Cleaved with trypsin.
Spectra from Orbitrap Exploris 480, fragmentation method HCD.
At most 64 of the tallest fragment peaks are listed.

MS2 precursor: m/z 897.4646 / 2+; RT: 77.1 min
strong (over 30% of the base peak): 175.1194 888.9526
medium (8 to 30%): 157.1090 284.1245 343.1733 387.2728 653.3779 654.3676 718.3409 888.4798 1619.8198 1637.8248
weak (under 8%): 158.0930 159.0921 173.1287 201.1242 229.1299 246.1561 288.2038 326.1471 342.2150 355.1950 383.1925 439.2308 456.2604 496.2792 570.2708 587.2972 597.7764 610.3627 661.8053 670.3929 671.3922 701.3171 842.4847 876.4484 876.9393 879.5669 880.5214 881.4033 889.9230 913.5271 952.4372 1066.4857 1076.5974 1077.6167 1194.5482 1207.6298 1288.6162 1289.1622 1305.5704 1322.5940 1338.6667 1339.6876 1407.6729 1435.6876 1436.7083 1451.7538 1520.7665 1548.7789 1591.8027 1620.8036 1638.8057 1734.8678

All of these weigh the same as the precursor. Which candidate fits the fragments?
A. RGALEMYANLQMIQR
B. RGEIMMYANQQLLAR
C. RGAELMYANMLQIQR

Option B, RGEIMMYANQQLLAR.

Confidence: 99%
Ion assignments:
  157.1090 y1-18
  158.0930 y1-17
  175.1194 y1
  229.1299 y2-17
  246.1561 y2
  326.1471 b3-17
  342.2150 y3-17
  343.1733 b3
  439.2308 b4-17
  456.2604 b4
  570.2708 b5-17
  587.2972 b5
  597.7764 b10^2+
  661.8053 b11^2+
  701.3171 b6-17
  718.3409 b6
  842.4847 y7
  881.4033 b7
  888.9526 precursor-17^2+
  913.5271 y8
  952.4372 b8
  1066.4857 b9
  1076.5974 y9
  1194.5482 b10
  1207.6298 y10
  1305.5704 b11-17
  1322.5940 b11
  1338.6667 y11
  1435.6876 b12
  1451.7538 y12
  1548.7789 b13
  1619.8198 b14
  1620.8036 y14-17
  1637.8248 y14